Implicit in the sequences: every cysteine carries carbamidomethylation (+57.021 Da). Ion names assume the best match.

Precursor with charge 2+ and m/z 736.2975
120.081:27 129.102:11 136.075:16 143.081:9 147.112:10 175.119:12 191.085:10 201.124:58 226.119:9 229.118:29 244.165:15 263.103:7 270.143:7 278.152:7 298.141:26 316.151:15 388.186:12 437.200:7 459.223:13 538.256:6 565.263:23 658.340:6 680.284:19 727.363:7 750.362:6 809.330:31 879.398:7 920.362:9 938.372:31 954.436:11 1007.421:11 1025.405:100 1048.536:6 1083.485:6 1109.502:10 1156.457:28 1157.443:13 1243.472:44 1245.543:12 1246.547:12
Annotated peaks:
175.12 y1+
437.20 y3+
565.26 y4+
680.28 y5+
809.33 y6+
938.37 y7+
1025.41 y8+
1156.46 y9+
1243.47 y10+
229.12 b2+
316.15 b3+
920.36 y7-H2O+
298.14 b3-H2O+
201.12 a2+
Rank 1: DLSMSEEDQMMR 0.99
PTMs: none
Chemical formula: C56H94N16O24S3
Bonds covered: 9 of 11
Protein's organism: Homo sapiens
Order not fixed by the main ion series: D1-L2

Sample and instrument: organism=Homo sapiens. Sample details: strain: HEK293T; material: cells; genotype: 3x-FLAG-viperin overexpression; treatment: anti-FLAG pull-down; extract: anti-FLAG immunoprecipitation. Peptides were produced with trypsin as the protease. Acquisition details: instrument Orbitrap Fusion, fragmentation HCD.